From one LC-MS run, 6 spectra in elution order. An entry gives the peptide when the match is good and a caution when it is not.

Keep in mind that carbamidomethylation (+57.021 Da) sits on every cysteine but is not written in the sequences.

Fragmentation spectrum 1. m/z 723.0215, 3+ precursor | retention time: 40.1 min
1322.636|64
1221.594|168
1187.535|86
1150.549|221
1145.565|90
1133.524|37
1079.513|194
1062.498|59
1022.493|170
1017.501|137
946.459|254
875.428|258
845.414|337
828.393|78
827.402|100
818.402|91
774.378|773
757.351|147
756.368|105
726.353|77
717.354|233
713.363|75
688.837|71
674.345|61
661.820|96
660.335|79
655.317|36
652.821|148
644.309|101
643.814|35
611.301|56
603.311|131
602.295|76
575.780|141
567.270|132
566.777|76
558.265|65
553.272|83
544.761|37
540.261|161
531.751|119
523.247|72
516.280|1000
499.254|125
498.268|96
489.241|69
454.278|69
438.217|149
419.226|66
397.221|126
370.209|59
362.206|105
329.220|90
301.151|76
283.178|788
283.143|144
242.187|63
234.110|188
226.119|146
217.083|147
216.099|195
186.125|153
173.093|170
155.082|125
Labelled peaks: nothing assigned
Assignment: no confident match

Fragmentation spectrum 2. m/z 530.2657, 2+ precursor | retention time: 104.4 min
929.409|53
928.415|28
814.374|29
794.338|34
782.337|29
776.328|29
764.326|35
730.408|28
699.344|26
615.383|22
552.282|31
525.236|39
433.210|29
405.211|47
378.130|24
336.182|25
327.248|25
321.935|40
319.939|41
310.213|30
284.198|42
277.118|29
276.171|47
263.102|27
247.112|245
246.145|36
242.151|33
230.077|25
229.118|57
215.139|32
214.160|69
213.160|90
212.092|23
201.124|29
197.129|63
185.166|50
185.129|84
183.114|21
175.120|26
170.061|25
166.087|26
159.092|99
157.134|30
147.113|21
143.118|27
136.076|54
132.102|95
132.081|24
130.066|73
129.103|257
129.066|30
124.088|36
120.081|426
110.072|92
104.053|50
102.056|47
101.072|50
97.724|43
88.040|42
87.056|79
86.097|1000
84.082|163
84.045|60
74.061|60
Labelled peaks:
- y1 +L, 132.102
- y2 +N, 246.145
- b2 +FK, 276.171
- b3 +E, 405.211
- b4 +F, 552.282
- b5 +F, 699.344
- b6 +D, 814.374
- b7 +N, 928.415
- y2-NH3, 229.118
- E-H2O immonium, 84.045
- K-NH3 immonium, 84.082
- L/I immonium, 86.097
- N immonium, 87.056
- D immonium, 88.040
- E immonium, 102.056
- F immonium, 120.081
Assignment: FKEFFDNL
Confidence: 80%
Competing matches: anything else [20%]

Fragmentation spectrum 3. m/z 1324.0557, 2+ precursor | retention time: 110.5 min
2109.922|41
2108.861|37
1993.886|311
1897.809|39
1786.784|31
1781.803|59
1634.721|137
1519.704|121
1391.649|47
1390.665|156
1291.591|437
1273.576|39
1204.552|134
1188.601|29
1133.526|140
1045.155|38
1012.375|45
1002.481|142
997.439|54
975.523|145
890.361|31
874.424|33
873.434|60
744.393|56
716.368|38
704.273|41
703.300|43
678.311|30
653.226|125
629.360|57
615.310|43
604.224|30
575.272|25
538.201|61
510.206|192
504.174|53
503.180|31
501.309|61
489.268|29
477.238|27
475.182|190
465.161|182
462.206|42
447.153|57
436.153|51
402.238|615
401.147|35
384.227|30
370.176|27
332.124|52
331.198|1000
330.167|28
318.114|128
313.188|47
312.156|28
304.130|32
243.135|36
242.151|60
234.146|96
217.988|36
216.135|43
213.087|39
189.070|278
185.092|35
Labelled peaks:
- y2 +SK, 234.146
- y3 +P, 331.198
- y4 +A, 402.238
- y5 +V, 501.309
- y6 +Q, 629.360
- y7 +D, 744.393
- y8 +E, 873.434
- y9 +E, 1002.481
- y10 +M, 1133.526
- y11 +A, 1204.552
- y12 +S, 1291.591
- y13 +V, 1390.665
- y14 +E, 1519.704
- y15 +D, 1634.721
- y16 +F, 1781.803
- y18 +PD, 1993.886
- y18++, 997.439
- b2 +GM, 189.070
- b3 +E, 318.114
- b5 +GY, 538.201
- b6 +D, 653.226
- b9 +PDF, 1012.375
- y2-H2O, 216.135
- y3-H2O, 313.188
- y4-H2O, 384.227
- y12-H2O, 1273.576
- a5, 510.206
- int. PS, 185.092
- int. DP, 213.087
- int. EGYD, 465.161
- int. DPDF, 475.182
- int. PDFDE, 604.224
- int. PDFDEV, 703.300
Assignment: GMEGYDPDFDEVSAMEEDQVAPSK via the M+1 peak
Confidence: 99%

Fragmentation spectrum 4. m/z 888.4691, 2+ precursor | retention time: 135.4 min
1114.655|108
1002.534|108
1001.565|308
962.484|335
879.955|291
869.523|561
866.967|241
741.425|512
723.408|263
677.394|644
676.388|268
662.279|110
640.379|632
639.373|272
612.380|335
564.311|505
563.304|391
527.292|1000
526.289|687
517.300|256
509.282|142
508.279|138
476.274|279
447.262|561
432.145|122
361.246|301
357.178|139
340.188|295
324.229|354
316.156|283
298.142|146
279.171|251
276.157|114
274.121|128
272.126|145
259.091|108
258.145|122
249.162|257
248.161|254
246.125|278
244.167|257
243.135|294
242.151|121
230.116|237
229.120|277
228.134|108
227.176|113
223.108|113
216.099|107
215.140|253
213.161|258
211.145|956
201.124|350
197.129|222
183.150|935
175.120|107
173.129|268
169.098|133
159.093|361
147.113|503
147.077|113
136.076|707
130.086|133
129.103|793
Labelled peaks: nothing assigned
Assignment: unknown

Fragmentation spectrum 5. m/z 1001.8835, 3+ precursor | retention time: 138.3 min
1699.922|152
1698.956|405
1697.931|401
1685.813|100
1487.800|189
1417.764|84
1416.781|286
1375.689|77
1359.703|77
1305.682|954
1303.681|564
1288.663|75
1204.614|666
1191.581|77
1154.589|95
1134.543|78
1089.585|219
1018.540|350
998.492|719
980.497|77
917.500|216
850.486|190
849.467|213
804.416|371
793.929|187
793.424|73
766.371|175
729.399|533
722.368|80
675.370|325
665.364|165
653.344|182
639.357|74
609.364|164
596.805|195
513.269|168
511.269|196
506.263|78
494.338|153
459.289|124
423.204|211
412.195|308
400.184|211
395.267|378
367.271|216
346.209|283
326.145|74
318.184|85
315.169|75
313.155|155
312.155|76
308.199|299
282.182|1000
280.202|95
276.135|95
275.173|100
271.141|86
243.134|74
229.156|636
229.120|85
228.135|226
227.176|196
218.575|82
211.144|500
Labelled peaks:
- y2 +QK, 275.173
- y3 +A, 346.209
- y4 +L, 459.289
- y6 +SE, 675.370
- y7 +E, 804.416
- y8 +I, 917.500
- y9 +T, 1018.540
- y10 +A, 1089.585
- y11 +D, 1204.614
- y12 +V, 1303.681
- y13 +I, 1416.781
- y14 +A, 1487.800
- y16 +PL, 1697.931
- y16++, 849.467
- b3 +AAQ, 271.141
- b4 +E, 400.184
- b5 +L, 513.269
- b9, 998.492
- b11++ +PP, 596.805
- b12 +I, 1305.682
- b12++, 653.344
- b15++ +PLA, 793.929
- b16 +I, 1699.922
- b16++, 850.486
- b9-H2O, 980.497
- b12-NH3, 1288.663
- int. PI, 211.144
- int. EL, 243.134
- int. PLA, 282.182
- int. PPI, 308.199
- int. IPLA, 395.267
- int. PLAIV, 494.338
- int. PLAIVD, 609.364
Assignment: AAQELQKNDPPIPLAIVDATIESELAQK via the M+1 peak
Confidence: 99%

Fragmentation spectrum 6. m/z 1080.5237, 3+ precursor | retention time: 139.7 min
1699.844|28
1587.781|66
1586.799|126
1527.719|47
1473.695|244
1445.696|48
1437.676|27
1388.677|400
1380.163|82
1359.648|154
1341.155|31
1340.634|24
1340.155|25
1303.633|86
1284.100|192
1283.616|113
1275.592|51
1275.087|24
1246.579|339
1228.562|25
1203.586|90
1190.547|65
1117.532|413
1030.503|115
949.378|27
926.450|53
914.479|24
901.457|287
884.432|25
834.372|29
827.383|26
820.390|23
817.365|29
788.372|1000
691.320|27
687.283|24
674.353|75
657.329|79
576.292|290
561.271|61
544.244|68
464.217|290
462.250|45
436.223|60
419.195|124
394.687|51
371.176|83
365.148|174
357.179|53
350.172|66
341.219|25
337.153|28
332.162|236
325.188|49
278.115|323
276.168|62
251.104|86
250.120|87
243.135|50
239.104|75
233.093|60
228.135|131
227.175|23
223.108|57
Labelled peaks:
- y2 +TR, 276.168
- y3 +W, 462.250
- y4 +N, 576.292
- y5 +D, 691.320
- y6 +P, 788.372
- y6++, 394.687
- y7 +L, 901.457
- y8 +E, 1030.503
- y9 +S, 1117.532
- y10 +E, 1246.579
- y11 +L, 1359.648
- y12 +N, 1473.695
- y13 +L, 1586.799
- y14 +L, 1699.844
- y15++ +K, 914.479
- y20++, 1203.586
- y21++ +C, 1283.616
- y22++ +I, 1340.155
- y23++ +P, 1388.677
- y24++ +N, 1445.696
- b3 +VSY, 350.172
- b4 +N, 464.217
- b5 +P, 561.271
- b6 +I, 674.353
- b7 +C, 834.372
- b14++, 827.383
- y5-H2O++, 337.153
- y7-NH3, 884.432
- y10-H2O, 1228.562
- y21-NH3++, 1275.087
- y23-NH3++, 1380.163
- b3-H2O, 332.162
- b5-NH3, 544.244
- b6-NH3, 657.329
- b7-NH3, 817.365
- a4, 436.223
- int. SY-CO, 223.108
- int. LL, 227.175
- int. LN, 228.135
- int. SY-H2O, 233.093
- int. LE, 243.135
- int. YN-CO, 250.120
- int. SY, 251.104
- int. YN, 278.115
- int. NPI, 325.188
- int. LLN, 341.219
- int. NLE, 357.179
- int. SYN, 365.148
- int. PIC, 371.176
- int. PICSND, 687.283
- y21-NH3++ 13C, 1275.592
Assignment: VSYNPICSNDFDKLLNLESELPDNWTR
Confidence: 99%

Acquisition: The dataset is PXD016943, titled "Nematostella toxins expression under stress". The sample was prepared from Nematostella vectensis. The study asks how abiotic stress affects venom (toxin) production in the sea anemone Nematostella vectensis from populations along a latitudinal cline. For proteomics, female polyps from a Massachusetts and a North Carolina population were exposed to a combined stress (heat, salinity, UV) or kept at control conditions, and their proteomes were compared by label-free quantification, with control and stress samples run in pairs and technical triplicates. Enzyme used for proteolysis: trypsin. Instrument used: Q Exactive. Fragmentation used: HCD.